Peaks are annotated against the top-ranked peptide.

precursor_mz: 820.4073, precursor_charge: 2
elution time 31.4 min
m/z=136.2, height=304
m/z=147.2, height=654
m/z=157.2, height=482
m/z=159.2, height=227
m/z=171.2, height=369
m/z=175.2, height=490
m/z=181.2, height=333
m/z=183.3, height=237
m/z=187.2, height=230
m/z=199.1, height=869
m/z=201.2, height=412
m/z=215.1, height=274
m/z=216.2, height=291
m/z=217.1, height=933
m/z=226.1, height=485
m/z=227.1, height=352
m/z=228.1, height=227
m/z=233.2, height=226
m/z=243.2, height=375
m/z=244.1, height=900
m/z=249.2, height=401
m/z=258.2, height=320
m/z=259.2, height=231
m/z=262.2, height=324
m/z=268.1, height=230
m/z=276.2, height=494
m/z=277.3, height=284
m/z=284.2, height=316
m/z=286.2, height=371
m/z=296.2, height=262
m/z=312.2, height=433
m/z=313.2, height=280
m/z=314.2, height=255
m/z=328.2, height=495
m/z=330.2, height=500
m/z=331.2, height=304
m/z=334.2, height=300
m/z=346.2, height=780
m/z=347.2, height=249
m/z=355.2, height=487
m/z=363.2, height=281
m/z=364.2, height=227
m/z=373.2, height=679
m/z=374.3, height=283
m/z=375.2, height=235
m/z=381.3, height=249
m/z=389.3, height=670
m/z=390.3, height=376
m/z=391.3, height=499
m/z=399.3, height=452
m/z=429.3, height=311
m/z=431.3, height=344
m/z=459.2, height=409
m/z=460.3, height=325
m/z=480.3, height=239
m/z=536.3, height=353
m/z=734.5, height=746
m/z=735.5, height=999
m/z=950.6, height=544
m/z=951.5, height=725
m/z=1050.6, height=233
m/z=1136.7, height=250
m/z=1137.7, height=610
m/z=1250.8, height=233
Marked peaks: y2 (276.2) | y3 (389.3) | y4 (536.3) | y6 (734.5) | y8 (950.6) | y10 (1136.7) | b2 (175.2) | b3 (262.2) | b4 (391.3) | b2-H2O (157.2) | b3-H2O (244.1) | b4-H2O (373.2) | a4 (363.2) | y1 or a2 (147.2)
Leading candidate: SSSELSVSEPTFIEK
Confidence: 99%
Modifications: none | Elemental formula: C71H114N16O28 | Monoisotopic mass: 1638.7988 Da | Precursor error: +0.7 ppm | Protein match: Uncharacterized protein LOC409665 isoform X1 (LOC409665, A0A7M7MUX1) | Observed mass: 1638.800 Da | Order not fixed by the main ion series: S6-V7, S8-E9, P10-T11, E14-K15

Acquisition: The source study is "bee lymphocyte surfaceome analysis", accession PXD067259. Organism of origin: Apis mellifera. Sample conditions: material: hemocytes; extract: cell-surface tryptic shaving peptides. Peptides were produced with trypsin as the protease. Spectra from Orbitrap Exploris 240, fragmentation method HCD. Low-resolution MS/MS; allow 0.5 m/z on fragment masses.